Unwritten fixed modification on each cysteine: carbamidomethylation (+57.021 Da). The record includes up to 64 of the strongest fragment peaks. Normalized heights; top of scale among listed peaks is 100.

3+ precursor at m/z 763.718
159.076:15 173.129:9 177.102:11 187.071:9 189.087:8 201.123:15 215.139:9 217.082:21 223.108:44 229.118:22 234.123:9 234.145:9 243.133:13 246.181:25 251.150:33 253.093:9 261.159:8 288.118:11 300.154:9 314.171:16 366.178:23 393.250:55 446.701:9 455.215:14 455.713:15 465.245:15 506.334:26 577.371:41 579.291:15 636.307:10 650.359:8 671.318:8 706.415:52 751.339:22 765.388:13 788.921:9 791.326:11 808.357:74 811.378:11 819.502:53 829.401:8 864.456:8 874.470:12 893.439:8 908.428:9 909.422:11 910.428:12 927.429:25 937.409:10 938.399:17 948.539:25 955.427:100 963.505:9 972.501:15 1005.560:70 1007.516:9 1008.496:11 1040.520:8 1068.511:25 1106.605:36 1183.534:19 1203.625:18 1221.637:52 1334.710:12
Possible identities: {"LHDVNGDGFLDTGELEALFVK": "99%"}
Elemental formula: C103H157N25O34
Share of listed intensity explained: 79%
Cleavages seen: 18 of 20
From protein: EF-hand domain-containing protein (NEMVEDRAFT_v1g98857, A7RZI2)
Location: 239-259
Taxon: Nematostella vectensis
Measured neutral mass: 2288.132 Da
Order not shown by the fragments: L1-H2, V20-K21
Fragment assignments:
159.076 15 internal TG
173.129 9 ?
177.102 11 ?
187.071 9 internal GE
189.087 8 internal DT-CO
201.123 15 internal LD-CO
215.139 9 internal EL-CO
217.082 21 internal DT
223.108 44 ?
229.118 22 internal LD
234.123 9 ?
234.145 9 ?
243.133 13 internal EL
246.181 25 y2+
251.150 33 b2+
253.093 9 internal HD
261.159 8 internal FL
288.118 11 internal TGE
300.154 9 internal GEL
314.171 16 internal LEA
366.178 23 b3+
393.250 55 y3+
446.701 9 ?
455.215 14 ?
455.713 15 ?
465.245 15 b4+
506.334 26 y4+
577.371 41 y5+
579.291 15 b5+
636.307 10 b6+
650.359 8 ?
671.318 8 ?
706.415 52 y6+
751.339 22 b7+
765.388 13 ?
788.921 9 ?
791.326 11 b8-NH3+
808.357 74 b8+
811.378 11 ?
819.502 53 y7+
829.401 8 ?
864.456 8 ?
874.470 12 ?
893.439 8 ?
908.428 9 ?
909.422 11 ?
910.428 12 ?
927.429 25 a9+
937.409 10 b9-H2O+
938.399 17 b9-NH3+
948.539 25 y8+
955.427 100 b9+
963.505 9 ?
972.501 15 ?
1005.560 70 y9+
1007.516 9 ?
1008.496 11 ?
1040.520 8 a10+
1068.511 25 b10+
1106.605 36 y10+
1183.534 19 b11+
1203.625 18 y11-H2O+
1221.637 52 y11+
1334.710 12 y12+

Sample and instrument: Species sampled: Nematostella vectensis. Protease: trypsin. The peptide ions were fragmented by HCD; the mass spectrometer was Q Exactive.